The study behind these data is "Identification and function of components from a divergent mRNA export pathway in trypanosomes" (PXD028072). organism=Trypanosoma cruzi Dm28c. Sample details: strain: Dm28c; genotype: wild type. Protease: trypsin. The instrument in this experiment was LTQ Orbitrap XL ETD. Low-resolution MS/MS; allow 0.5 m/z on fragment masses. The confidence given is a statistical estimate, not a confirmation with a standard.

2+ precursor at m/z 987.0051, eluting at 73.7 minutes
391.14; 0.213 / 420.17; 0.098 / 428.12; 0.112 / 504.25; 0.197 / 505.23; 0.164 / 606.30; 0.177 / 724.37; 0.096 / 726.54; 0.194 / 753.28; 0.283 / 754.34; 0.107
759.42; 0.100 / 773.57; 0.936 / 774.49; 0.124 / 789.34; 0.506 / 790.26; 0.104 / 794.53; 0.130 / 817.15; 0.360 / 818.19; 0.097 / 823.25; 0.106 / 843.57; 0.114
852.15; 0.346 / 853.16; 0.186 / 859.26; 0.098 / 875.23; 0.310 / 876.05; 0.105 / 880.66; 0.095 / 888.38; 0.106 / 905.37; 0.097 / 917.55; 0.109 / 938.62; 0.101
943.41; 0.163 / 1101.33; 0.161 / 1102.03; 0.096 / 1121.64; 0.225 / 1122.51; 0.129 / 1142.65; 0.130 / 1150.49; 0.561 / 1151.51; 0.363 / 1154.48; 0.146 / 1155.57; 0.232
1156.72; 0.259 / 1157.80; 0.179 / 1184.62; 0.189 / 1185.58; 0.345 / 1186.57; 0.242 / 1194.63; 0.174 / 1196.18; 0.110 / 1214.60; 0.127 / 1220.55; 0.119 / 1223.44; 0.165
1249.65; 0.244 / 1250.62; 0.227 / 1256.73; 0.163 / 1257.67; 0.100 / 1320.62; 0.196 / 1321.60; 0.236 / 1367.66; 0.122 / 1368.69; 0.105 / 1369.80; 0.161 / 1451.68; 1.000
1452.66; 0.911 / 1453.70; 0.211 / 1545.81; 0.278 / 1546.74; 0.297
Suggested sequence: [Formyl]-GLAASPGAAVGQIVFDADSAK
Probability correct: 85%
Also possible: none
Calculated monoisotopic mass: 1971.9902 Da
Mass error: +2.8 ppm
Cleavages seen: 9 of 20
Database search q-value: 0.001
Species: Trypanosoma cruzi
Order not fixed by the main ion series: G1-A4, P6-A8, G11-I13, D16-A17, D18-K21
Fragment assignments: 420.17 (y4); 428.12 (b5); 606.30 (y6); 724.37 (b9); 753.28 (y7); 754.34 (y7 isotope); 773.57 (y16^2+); 817.15 (y17^2+); 823.25 (b10); 852.15 (y8 or y18^2+); 1121.64 (b13); 1122.51 (b13 isotope); 1150.49 (y11); 1151.51 (y11 isotope); 1220.55 (b14); 1249.65 (y12); 1250.62 (y12 isotope); 1320.62 (y13); 1367.66 (b15); 1368.69 (b15 isotope); 1545.81 (y16); 1546.74 (y16 isotope)